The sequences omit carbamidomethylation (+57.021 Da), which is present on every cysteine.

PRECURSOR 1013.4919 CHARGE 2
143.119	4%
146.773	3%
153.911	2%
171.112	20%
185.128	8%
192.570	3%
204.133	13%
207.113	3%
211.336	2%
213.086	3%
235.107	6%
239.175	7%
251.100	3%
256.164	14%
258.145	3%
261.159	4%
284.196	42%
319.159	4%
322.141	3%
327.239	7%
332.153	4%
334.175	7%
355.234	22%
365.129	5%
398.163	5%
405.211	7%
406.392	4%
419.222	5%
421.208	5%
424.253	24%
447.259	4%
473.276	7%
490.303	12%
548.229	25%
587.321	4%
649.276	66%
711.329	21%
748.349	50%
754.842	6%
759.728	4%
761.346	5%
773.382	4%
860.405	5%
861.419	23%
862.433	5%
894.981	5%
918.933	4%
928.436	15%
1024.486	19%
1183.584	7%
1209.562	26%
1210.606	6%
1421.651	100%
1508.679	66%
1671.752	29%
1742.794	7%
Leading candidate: VALAYSPDGQYIVTGGDDGK
Confidence in the match: 0.99
Modifications: none | Calculated mass: 2024.9691 Da | Error: +0.1 ppm | Matched intensity: 81% | Cleavages seen: 13 of 19 | From protein: Periodic tryptophan protein 2 homolog (PWP2, Q15269) | Residues: 377-396 | Organism: Homo sapiens | Precursor neutral mass: 2024.969 Da
Peak assignments:
143.119	a2
171.112	b2
185.128	internal AL
204.133	y2
207.113	internal AY-CO
213.086	internal PD
235.107	internal AY
251.100	internal YS
256.164	internal ALA
258.145	internal VTG
284.196	b3
319.159	y3
322.141	internal AYS
327.239	a4
355.234	b4
398.163	internal PDGQ
405.211	internal QYI
548.229	y6
587.321	b6-H2O
649.276	y7
711.329	y14++
748.349	y8
754.842	y15++
861.419	y9
928.436	y18++
1024.486	y10
1209.562	y12
1421.651	y14
1508.679	y15
1671.752	y16
1742.794	y17

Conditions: Organism: Homo sapiens. Experimental condition: strain: K562; treatment: none (nuclear proteome); extract: nuclear extract, FASP digest; method: label-free, SAX fractionation; fraction: SAX pH 6. MS/MS fragmentation: HCD.